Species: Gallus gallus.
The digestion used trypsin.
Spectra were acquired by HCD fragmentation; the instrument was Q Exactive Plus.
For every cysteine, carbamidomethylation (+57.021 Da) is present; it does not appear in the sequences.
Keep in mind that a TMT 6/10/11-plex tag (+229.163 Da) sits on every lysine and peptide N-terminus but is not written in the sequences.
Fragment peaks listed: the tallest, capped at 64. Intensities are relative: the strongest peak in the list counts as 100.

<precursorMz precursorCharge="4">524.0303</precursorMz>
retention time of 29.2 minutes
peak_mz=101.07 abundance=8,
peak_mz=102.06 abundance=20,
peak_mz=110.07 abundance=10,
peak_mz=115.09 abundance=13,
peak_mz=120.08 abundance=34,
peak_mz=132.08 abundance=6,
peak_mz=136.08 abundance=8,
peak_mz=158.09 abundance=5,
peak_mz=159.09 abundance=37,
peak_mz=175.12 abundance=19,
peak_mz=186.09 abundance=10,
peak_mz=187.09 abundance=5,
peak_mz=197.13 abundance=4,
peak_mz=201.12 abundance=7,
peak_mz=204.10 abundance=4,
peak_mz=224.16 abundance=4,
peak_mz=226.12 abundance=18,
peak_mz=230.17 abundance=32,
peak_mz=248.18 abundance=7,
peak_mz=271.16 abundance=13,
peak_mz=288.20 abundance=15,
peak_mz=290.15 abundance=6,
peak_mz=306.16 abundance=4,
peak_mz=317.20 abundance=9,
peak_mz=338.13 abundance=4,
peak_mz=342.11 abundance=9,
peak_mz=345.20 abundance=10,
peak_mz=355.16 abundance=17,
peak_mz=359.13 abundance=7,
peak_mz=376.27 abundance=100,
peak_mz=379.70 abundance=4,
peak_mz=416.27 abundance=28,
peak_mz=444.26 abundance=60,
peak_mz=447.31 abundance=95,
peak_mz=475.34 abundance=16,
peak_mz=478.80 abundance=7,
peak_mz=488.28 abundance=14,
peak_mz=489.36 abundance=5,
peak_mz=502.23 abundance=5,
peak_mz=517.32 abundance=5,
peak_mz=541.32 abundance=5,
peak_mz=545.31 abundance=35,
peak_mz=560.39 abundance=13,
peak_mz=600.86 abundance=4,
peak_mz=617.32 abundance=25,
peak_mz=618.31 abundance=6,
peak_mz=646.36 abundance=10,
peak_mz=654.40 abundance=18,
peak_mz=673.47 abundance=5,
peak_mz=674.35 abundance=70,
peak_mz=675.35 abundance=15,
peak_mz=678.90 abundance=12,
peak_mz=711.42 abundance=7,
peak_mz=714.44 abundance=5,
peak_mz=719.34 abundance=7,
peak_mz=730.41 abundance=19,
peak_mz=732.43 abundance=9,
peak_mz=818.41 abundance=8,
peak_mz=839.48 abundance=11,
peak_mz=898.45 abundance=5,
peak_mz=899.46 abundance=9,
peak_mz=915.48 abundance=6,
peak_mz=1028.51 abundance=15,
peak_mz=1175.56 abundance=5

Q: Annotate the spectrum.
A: 376.27 y1; 447.31 y2; 224.16 y2^2; 560.39 y3; 317.20 b1; 416.27 b2; 545.31 b3; 674.35 b4; 899.46 b6; 1028.51 b7; 1175.56 b8; 714.44 y5-H2O; 517.32 a3; 646.36 a4; 226.12 int PQ; 355.16 int EPQ; 359.13 int WGD; 502.23 int PQEF; 101.07 imm Q; 102.06 imm E; 120.08 imm F; 159.09 imm W; 230.17 cleaved tag

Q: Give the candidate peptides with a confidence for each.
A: SVEEPQEFWGDIAK (confidence 0.99)

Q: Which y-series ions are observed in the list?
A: y1, y2 and y3.